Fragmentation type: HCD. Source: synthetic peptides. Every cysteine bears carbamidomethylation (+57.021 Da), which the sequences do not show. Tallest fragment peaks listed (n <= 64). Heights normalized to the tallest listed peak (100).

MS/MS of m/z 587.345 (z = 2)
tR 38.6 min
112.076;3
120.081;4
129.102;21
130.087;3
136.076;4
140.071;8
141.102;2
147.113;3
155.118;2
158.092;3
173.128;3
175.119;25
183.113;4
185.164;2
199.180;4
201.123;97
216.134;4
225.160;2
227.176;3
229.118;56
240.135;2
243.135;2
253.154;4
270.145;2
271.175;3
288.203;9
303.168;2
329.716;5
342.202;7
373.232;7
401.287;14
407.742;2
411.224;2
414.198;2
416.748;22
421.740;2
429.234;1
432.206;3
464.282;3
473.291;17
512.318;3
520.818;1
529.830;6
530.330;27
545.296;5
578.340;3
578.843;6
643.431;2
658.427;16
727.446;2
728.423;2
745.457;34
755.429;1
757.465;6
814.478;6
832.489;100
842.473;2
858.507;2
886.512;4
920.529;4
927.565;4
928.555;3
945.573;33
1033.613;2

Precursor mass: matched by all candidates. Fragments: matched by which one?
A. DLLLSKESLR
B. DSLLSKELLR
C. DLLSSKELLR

C, namely DLLSSKELLR. b and y ions matched: 9 for A, 10 for B and 16 for C.

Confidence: near certain, 99%
Peak labels:
175.119 y1
288.203 y2
401.287 y3
530.330 y4
658.427 y5
329.716 y5²⁺
745.457 y6
373.232 y6²⁺
832.489 y7
416.748 y7²⁺
945.573 y8
473.291 y8²⁺
529.830 y9²⁺
229.118 b2
342.202 b3
429.234 b4
158.092 y1-NH3
271.175 y2-NH3
512.318 y4-H2O
727.446 y6-H2O
728.423 y6-NH3
814.478 y7-H2O
407.742 y7-H2O²⁺
927.565 y8-H2O
928.555 y8-NH3
464.282 y8-H2O²⁺
411.224 b4-H2O
201.123 a2
578.340 precursor-H2O²⁺
199.180 internal-LL-CO
216.134 internal-SK
227.176 internal-LL
243.135 internal-EL
303.168 internal-SSK
432.206 internal-SSKE